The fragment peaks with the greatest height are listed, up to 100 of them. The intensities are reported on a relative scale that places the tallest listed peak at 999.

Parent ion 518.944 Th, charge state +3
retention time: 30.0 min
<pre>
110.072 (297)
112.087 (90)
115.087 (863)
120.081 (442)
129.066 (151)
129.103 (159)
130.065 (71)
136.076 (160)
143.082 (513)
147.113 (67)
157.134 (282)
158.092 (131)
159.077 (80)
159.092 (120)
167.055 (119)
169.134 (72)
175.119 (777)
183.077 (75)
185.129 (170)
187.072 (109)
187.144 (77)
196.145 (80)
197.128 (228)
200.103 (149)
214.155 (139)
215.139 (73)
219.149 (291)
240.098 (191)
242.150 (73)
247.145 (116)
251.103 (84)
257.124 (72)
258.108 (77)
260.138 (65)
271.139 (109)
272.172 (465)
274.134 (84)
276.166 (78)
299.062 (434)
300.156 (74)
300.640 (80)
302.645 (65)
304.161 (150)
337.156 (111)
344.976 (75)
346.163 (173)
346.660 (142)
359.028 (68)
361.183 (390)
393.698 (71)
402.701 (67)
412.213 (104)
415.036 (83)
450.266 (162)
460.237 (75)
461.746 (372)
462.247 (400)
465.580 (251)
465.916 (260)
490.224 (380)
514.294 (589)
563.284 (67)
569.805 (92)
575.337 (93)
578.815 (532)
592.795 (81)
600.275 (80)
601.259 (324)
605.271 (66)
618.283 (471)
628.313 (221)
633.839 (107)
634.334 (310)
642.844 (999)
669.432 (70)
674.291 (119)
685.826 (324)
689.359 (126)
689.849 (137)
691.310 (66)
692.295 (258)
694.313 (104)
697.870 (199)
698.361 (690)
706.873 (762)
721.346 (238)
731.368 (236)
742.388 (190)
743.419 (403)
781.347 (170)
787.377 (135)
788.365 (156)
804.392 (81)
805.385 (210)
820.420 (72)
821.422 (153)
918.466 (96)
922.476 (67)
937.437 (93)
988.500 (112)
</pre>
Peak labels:
112.087 imm R-NH3
115.087 a2
143.082 b2
158.092 y1-NH3
159.092 imm W
175.119 y1
271.139 b3
276.166 y2
450.266 y7^2
462.247 y3
514.294 y8^2
569.805 y9-H2O^2
578.815 y9^2
633.839 y10-H2O^2
634.334 y10-NH3^2
642.844 y10^2
697.870 y11-H2O^2
698.361 y11-NH3^2
706.873 y11^2
742.388 y12^2
743.419 y6
Best match: AAQQEQRPALWTR
Est. probability: 99%
Competing matches: n/a
Modifications: none; Calculated mass: 1553.8063 Da; Share of listed intensity explained: 40%; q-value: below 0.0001; Taxon: Myxococcus xanthus; Measured neutral mass: 1553.810 Da; Residues whose order the peaks leave open: P8-L10

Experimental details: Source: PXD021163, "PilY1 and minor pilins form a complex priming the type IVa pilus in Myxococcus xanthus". This one is from Myxococcus xanthus DK 1622. Sample conditions: strain: DK1622 derivative. Cleaved with trypsin. For these measurements the instrument was Q Exactive.